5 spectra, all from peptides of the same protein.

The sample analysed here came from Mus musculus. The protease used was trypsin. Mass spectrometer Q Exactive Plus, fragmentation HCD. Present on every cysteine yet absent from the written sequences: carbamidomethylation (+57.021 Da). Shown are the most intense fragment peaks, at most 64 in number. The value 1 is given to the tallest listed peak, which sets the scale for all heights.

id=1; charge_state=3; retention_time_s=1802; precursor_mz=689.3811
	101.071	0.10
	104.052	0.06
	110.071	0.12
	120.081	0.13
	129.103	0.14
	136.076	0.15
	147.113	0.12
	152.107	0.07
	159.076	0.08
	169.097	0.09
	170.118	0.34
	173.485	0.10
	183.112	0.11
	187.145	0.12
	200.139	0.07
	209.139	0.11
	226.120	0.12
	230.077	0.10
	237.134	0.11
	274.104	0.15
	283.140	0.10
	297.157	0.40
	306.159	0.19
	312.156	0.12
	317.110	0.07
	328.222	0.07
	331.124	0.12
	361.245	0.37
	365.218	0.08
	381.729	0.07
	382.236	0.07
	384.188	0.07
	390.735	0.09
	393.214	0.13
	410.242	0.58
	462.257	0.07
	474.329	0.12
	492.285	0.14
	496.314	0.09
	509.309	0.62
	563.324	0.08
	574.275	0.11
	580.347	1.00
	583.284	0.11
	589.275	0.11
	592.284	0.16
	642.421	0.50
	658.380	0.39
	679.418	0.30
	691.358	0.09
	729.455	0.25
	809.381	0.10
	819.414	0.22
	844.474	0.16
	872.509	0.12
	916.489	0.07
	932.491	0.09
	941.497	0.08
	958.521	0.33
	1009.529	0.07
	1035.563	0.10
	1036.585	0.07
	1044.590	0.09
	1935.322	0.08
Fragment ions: [(147.113, "y1 +K"), (462.257, "y4 +DLS"), (658.380, "y6 +PV"), (872.509, "y7 +K(hib)"), (1035.563, "y8 +Y"), (237.134, "b2 +HV"), (592.284, "b7"), (691.358, "b8 +V"), (819.414, "b9 +Q"), (932.491, "b10 +I"), (129.103, "y1-H2O"), (574.275, "b7-H2O"), (209.139, "a2"), (101.071, "Imm-Q"), (110.071, "Imm-H"), (136.076, "Imm-Y")]
Matches:
1) HVPGGGSVQIVYK(hib)PVDLSK (prob. 90%)

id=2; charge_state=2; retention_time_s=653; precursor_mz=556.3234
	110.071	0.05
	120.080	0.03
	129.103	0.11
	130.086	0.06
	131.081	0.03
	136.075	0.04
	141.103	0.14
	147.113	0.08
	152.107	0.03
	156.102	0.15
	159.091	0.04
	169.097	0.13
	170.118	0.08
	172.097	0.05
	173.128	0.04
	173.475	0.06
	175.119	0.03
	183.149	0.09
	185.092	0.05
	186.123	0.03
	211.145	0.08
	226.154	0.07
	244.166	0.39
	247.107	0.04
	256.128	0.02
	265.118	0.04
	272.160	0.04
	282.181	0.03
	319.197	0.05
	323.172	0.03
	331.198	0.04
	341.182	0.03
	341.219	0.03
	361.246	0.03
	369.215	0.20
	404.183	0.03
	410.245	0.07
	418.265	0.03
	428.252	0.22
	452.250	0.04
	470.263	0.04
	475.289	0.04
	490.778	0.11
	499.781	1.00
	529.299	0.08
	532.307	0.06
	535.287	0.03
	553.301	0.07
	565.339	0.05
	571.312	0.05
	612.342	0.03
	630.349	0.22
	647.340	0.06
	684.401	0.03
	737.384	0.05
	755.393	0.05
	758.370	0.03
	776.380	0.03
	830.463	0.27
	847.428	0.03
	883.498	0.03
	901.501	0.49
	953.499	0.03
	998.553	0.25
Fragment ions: [(147.113, "y1 +K"), (244.166, "y2 +P"), (331.198, "y3 +S"), (428.252, "y4 +P"), (529.299, "y5 +T"), (630.349, "y6 +T"), (830.463, "y7 +K(lac)"), (901.501, "y8 +A"), (998.553, "y9 +P"), (499.781, "y9++"), (211.145, "b2 +IP"), (282.181, "b3 +A"), (684.401, "b6 +K(lac)TT"), (129.103, "y1-H2O"), (130.086, "y1-NH3"), (226.154, "y2-H2O"), (410.245, "y4-H2O"), (612.342, "y6-H2O"), (883.498, "y8-H2O"), (490.778, "y9-H2O++"), (565.339, "b5-H2O"), (183.149, "a2"), (141.103, "internal PA-CO"), (169.097, "internal PA"), (185.092, "internal PS"), (272.160, "internal AK(lac)"), (369.215, "internal PAK(lac)"), (470.263, "internal PAK(lac)T"), (571.312, "internal PAK(lac)TT")]
Matches:
1) IPAK(lac)TTPSPK (prob. 90%)

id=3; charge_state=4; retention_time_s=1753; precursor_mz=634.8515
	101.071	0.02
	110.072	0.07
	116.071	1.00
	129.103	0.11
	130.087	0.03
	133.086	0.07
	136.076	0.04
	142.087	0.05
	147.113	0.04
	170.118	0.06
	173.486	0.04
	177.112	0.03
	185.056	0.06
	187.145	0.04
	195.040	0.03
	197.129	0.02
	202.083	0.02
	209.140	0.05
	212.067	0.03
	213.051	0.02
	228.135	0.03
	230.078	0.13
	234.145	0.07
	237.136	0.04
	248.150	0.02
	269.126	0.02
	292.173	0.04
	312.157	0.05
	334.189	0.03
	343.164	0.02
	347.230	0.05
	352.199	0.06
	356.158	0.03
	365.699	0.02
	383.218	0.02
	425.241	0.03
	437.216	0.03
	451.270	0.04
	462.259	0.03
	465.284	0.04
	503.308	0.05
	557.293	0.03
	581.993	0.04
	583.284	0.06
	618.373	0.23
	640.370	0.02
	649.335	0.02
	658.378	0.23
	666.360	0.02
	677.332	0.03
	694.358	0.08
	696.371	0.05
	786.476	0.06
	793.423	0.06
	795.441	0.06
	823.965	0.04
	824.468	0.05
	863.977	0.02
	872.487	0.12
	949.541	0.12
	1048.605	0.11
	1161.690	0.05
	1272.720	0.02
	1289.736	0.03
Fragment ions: [(147.113, "y1 +K"), (234.145, "y2 +S"), (347.230, "y3 +L"), (462.259, "y4 +D"), (658.378, "y6 +PV"), (786.476, "y7 +K"), (949.541, "y8 +Y"), (1048.605, "y9 +V"), (1161.690, "y10 +I"), (823.965, "y16++"), (872.487, "y17++ +P"), (581.993, "y17+++"), (230.078, "b2 +DN"), (343.164, "b3 +I"), (557.293, "b4 +K(hib)"), (694.358, "b5 +H"), (793.423, "b6 +V"), (129.103, "y1-H2O"), (130.087, "y1-NH3"), (640.370, "y6-H2O"), (1272.720, "y11-NH3"), (863.977, "y17-NH3++"), (212.067, "b2-H2O"), (213.051, "b2-NH3"), (677.332, "b5-NH3"), (202.083, "a2"), (666.360, "a5"), (269.126, "internal PGGG"), (312.157, "internal PVD"), (334.189, "internal HVP"), (356.158, "internal PGGGS"), (425.241, "internal PVDL"), (451.270, "internal K(hib)HV"), (465.284, "internal IK(hib)H"), (101.071, "Imm-Q"), (110.072, "Imm-H"), (136.076, "Imm-Y"), (824.468, "y16++ iso1")]
Matches:
1) DNIK(hib)HVPGGGSVQIVYKPVDLSK (prob. 90%)

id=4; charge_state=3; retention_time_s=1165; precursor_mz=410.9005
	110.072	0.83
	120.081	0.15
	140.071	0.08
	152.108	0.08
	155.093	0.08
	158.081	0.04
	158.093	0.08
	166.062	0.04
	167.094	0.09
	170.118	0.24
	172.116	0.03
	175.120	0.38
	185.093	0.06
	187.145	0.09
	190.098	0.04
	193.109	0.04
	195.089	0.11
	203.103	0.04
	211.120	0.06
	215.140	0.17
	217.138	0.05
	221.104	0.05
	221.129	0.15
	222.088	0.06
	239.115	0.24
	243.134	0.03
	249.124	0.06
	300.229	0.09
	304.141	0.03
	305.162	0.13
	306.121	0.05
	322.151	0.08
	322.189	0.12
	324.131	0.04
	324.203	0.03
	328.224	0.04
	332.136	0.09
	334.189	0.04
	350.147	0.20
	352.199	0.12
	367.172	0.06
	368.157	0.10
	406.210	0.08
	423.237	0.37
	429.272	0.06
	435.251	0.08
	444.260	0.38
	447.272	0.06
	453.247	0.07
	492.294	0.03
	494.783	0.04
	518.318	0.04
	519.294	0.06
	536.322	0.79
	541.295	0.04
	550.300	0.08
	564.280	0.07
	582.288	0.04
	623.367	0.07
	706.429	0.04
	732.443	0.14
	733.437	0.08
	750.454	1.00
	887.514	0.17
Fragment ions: [(175.120, "y1 +R"), (322.189, "y2 +F"), (423.237, "y3 +T"), (536.322, "y4 +L"), (750.454, "y5 +K(hib)"), (887.514, "y6 +H"), (444.260, "y6++"), (494.783, "y7++ +T"), (243.134, "b2 +IE"), (158.093, "y1-NH3"), (305.162, "y2-NH3"), (406.210, "y3-NH3"), (519.294, "y4-NH3"), (732.443, "y5-H2O"), (435.251, "y6-H2O++"), (550.300, "y8-H2O++"), (215.140, "a2"), (211.120, "internal TH-CO"), (221.104, "internal TH-H2O"), (221.129, "internal TF-CO"), (239.115, "internal TH"), (249.124, "internal TF"), (300.229, "internal K(hib)L-CO"), (324.203, "internal HK(hib)-CO"), (328.224, "internal K(hib)L"), (350.147, "internal ETH-H2O"), (352.199, "internal HK(hib)"), (368.157, "internal ETH"), (429.272, "internal K(hib)LT"), (453.247, "internal THK(hib)"), (582.288, "internal ETHK(hib)"), (110.072, "Imm-H"), (120.081, "Imm-F")]
Matches:
1) IETHK(hib)LTFR (prob. 90%)

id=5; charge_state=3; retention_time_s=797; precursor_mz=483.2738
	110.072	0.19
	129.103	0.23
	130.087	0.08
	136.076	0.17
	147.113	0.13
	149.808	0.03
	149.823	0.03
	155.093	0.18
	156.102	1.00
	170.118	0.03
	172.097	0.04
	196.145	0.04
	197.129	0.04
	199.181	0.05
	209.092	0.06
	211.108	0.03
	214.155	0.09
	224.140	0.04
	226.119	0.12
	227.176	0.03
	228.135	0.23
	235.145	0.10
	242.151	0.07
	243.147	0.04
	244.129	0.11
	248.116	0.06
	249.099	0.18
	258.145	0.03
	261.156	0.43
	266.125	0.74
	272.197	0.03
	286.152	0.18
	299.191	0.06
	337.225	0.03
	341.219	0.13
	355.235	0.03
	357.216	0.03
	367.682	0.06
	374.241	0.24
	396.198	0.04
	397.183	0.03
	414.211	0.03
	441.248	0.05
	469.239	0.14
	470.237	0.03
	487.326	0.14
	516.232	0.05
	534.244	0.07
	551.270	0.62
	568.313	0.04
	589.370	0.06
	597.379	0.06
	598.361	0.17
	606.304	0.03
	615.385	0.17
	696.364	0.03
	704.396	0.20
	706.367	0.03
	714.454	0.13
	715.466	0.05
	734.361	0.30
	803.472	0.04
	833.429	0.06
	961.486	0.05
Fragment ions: [(147.113, "y1 +K"), (261.156, "y2 +N"), (374.241, "y3 +I"), (487.326, "y4 +I"), (615.385, "y5 +Q"), (714.454, "y6 +V"), (266.125, "b2 +HQ"), (534.244, "b6"), (734.361, "b7 +K(lac)"), (367.682, "b7++"), (833.429, "b8 +V"), (961.486, "b9 +Q"), (129.103, "y1-H2O"), (130.087, "y1-NH3"), (243.147, "y2-H2O"), (244.129, "y2-NH3"), (357.216, "y3-NH3"), (598.361, "y5-NH3"), (248.116, "b2-H2O"), (249.099, "b2-NH3"), (516.232, "b6-H2O"), (706.367, "a7"), (199.181, "internal II-CO"), (214.155, "internal QI-CO"), (226.119, "internal QP"), (227.176, "internal II"), (228.135, "internal VQ"), (242.151, "internal QI"), (258.145, "internal GK(lac)"), (341.219, "internal VQI"), (355.235, "internal QII"), (469.239, "internal PGGGK(lac)"), (568.313, "internal PGGGK(lac)V"), (110.072, "Imm-H")]
Matches:
1) HQPGGGK(lac)VQIINK (prob. 90%)

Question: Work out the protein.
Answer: Microtubule-associated protein tau (Mapt, P10637).

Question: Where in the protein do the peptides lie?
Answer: IPAKTTPSPK (463-472), HQPGGGKVQIINK (560-572), DNIKHVPGGGSVQIVYKPVDLSK (587-609), HVPGGGSVQIVYKPVDLSK (591-609), IETHKLTFR (663-671).

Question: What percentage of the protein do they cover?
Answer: Covered: 55 of 733 residues = 8%.